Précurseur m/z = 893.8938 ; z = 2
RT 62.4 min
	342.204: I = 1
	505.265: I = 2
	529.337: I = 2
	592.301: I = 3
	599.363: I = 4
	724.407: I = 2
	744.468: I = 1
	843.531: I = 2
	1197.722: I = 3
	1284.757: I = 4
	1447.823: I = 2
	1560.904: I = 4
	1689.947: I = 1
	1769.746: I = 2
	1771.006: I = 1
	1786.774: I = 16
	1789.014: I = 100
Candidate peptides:
#1 VGLENYLQSHMHEDD, 60%
#2 something unlisted, 40%
Precursor neutral mass: 1785.773 Da
Ions assigned: parent (1786.774)

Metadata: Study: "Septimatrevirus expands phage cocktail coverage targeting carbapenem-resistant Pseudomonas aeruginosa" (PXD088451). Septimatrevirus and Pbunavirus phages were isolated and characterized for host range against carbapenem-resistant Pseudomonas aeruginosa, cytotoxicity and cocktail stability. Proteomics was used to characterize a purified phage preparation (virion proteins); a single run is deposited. The enzyme used for digestion was trypsin. Mass spectrometer used: timsTOF HT.